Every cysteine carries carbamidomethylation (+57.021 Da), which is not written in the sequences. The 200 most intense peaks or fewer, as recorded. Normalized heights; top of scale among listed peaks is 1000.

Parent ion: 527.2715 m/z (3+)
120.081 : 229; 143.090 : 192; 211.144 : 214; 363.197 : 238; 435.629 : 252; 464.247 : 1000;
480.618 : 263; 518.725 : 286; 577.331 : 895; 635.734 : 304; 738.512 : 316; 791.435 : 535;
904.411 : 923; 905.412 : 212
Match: MKETDIADVLTSTR - 90%
Modifications: none
Elemental formula: C65H114N18O25S
Calculated monoisotopic mass: 1578.7923 Da
Mass error: +0.2 ppm
Cleavages seen: 5 of 13
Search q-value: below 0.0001
Precursor neutral mass: 1578.793 Da
Peak identities: 363.20 [y3] | 464.25 [y4] | 577.33 [y5] | 791.44 [y7] | 904.41 [b8] | 905.41 [b8 M+1]

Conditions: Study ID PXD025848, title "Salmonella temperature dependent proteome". organism=Salmonella enterica subsp. enterica serovar Typhimurium str. 14028S. The sample: strain: 14028s (NCTC 12023); genotype: wild type; material: whole cell lysate; treatment: growth temperature 20 °C; medium: LB medium. Enzyme used for proteolysis: trypsin. MS used: Q Exactive.